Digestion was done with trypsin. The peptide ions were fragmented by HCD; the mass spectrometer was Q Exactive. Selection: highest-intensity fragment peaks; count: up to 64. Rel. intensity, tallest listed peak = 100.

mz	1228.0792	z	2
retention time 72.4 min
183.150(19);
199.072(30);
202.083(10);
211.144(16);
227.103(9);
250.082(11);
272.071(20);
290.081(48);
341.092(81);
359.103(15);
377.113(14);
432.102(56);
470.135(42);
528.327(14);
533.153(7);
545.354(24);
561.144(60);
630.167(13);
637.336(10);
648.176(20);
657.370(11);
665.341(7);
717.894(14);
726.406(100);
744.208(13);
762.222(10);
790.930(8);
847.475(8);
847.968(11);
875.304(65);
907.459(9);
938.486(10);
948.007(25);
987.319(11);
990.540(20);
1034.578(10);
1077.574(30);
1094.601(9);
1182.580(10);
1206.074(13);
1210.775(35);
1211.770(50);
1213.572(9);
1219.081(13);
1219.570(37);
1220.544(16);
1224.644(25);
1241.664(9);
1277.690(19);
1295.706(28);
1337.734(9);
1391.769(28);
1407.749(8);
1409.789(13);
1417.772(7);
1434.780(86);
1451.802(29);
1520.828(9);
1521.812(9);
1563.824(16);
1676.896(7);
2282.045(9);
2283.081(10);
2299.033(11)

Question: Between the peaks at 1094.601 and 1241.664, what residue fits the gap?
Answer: Delta = 147.063; match: phenylalanine (F) (residue mass 147.068).

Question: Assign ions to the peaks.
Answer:
183.150	PL-CO internal
202.083	SN internal
211.144	PL internal
227.103	EP internal
272.071	b2
290.081	C(cam)E internal
359.103	C(cam)ES-H2O internal
377.113	C(cam)ES internal
432.102	b3
528.327	y4-NH3
533.153	a4
545.354	y4
561.144	b4
630.167	b5-H2O
648.176	b5
657.370	y5-NH3
717.894	y12-NH3^2
726.406	y12^2
744.208	b6-H2O
762.222	b6
790.930	y13^2
847.475	y14^2
875.304	b7
948.007	y16^2
987.319	b8-NH3
990.540	y8-NH3
1077.574	y9-NH3
1094.601	y9
1219.081	prec-H2O^2
1219.570	prec-NH3^2
1224.644	y10-NH3
1241.664	y10
1337.734	y11-NH3
1434.780	y12-NH3
1451.802	y12
1563.824	y13-NH3
1676.896	y14-NH3

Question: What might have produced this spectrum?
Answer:
1. (pyro)-QC(cam)C(cam)ESNLEPLFSGYIETLRR [secure, 99%]